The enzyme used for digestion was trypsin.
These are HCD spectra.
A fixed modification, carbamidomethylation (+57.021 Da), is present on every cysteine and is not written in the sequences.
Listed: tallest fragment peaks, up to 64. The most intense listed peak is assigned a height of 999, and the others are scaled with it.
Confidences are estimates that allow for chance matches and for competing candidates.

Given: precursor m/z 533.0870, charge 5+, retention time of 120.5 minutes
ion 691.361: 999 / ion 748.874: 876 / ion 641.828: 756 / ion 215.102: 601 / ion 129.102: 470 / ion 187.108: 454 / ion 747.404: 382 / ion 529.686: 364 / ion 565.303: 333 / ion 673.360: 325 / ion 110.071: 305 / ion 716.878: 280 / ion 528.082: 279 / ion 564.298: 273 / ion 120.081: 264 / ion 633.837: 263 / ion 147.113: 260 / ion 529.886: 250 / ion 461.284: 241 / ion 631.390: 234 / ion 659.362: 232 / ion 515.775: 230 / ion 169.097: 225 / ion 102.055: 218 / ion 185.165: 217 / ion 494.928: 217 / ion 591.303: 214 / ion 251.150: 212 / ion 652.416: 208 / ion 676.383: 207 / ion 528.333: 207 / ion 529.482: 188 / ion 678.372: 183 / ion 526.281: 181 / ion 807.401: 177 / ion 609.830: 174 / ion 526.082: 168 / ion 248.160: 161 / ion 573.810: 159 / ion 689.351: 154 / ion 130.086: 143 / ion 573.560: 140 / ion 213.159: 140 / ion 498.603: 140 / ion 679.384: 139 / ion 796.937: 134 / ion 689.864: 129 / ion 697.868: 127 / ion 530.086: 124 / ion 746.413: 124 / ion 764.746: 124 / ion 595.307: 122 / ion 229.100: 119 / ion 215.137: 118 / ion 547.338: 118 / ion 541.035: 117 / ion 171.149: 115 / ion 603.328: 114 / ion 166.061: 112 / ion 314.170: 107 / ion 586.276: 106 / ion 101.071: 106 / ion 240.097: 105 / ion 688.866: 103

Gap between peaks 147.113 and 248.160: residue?
They sit 101.047 apart, and that matches threonine (T) (residue mass 101.048).

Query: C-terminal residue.
The residue is lysine (K).

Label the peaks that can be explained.
y1 (147.11), y2 (248.16), y4 (461.28), y6 (631.39), y7 (746.41), y9++ (515.78), y10++ (565.30), y11++ (633.84), y12++ (697.87), y13++ (747.40), y13+++ (498.60), y14++ (796.94), y1-H2O (129.10), y1-NH3 (130.09), y12-H2O++ (688.87), y12-NH3++ (689.35), b2-H2O (240.10), b5-H2O (595.31), b9-H2O++ (526.28), b12-NH3++ (689.86), a1 (101.07), prec-H2O^5 (529.48), prec-NH3^5 (529.69), internal-DVV (314.17), Imm-E (102.06), Imm-H (110.07), Imm-F (120.08), prec-NH3^5 isotope (529.89), prec-NH3^5 2nd isotope (530.09)

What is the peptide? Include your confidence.
QEILENKDVVVQHVHFDGLGRTK (99%)